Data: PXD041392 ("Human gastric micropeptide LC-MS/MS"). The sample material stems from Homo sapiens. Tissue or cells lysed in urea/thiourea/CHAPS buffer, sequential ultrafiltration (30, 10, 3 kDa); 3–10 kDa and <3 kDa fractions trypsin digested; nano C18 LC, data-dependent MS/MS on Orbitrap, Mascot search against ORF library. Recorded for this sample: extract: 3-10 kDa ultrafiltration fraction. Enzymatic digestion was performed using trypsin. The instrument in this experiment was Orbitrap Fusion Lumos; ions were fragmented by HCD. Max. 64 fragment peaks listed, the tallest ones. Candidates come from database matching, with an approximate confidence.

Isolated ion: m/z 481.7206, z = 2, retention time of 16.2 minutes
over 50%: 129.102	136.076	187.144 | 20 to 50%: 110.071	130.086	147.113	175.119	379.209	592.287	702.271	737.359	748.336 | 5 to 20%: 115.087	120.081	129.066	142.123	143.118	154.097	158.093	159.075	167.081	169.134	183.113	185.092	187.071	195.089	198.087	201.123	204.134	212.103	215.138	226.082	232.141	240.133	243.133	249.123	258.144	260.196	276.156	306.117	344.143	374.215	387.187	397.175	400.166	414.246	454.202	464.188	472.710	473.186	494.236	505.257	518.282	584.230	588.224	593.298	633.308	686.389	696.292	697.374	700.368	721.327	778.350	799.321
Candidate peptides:
1) (+42.01)-AAGESMAQR (almost certain)
Molecular formula: C37H63N13O15S
Calculated mass: 961.4287 Da
Backbone bonds with an ion: 6 of 8
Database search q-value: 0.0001
Protein match: Oligoribonuclease, mitochondrial (REXO2, Q9Y3B8)
Residues: 34-42
Species: Homo sapiens
Observed mass: 961.427 Da
Order taken from the database: A1-A2, A7-Q8
Fragment ions:
- 175.119: y1 +R
- 374.215: y3 +AQ
- 505.257: y4 +M
- 592.287: y5 +S
- 721.327: y6 +E
- 778.350: y7 +G
- 185.092: b2 +(+42.01)-AA
- 158.093: y1-NH3
- 167.081: b2-H2O
- 472.710: parent-H2O++